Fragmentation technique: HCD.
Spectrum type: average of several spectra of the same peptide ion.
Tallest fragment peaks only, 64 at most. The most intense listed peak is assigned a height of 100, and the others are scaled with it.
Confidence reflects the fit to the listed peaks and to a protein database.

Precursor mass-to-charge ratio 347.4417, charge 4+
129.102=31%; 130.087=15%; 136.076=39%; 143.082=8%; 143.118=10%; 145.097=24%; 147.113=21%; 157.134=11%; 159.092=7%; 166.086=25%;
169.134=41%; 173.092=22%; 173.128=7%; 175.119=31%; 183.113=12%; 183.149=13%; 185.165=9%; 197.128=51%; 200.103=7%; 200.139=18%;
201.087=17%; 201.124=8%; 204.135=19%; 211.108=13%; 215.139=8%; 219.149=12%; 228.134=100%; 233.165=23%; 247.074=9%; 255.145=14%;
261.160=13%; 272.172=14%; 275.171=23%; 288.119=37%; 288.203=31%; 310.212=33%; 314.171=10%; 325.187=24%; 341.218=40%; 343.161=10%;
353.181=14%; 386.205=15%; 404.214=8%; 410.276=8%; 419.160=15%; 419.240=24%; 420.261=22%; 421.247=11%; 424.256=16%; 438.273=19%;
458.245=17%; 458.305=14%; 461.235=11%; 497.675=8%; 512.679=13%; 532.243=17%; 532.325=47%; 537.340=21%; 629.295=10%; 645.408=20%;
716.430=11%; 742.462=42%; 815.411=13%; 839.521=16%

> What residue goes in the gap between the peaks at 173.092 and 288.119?
The difference is 115.027, which corresponds to aspartate (D), residue mass 115.027.

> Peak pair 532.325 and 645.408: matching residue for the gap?
The observed gap, 113.083, agrees with the residue mass of leucine or isoleucine (L/I), 113.084.

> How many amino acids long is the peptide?
Number of residues: 12.

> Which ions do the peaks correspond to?
y1 = 175.12; y2 = 272.17; y3 = 419.24; y4 = 532.33; y5 = 645.41; y6 = 742.46; y7 = 839.52; y7 2+ = 420.26; b2 = 173.09; b3 = 288.12; y2-NH3 = 255.15; a2 = 145.10

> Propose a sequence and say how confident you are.
TADM[Oxidation]IPPLLFPR
Posterior probability: 95%
Lower-ranked matches: none

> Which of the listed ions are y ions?
y1, y2, y3, y4, y5, y6 and y7.

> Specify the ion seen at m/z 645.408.
What appears at m/z 645.408 is y5, namely the last 5 residues (LLFPR), charge 1+.

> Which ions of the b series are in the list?
b2 and b3.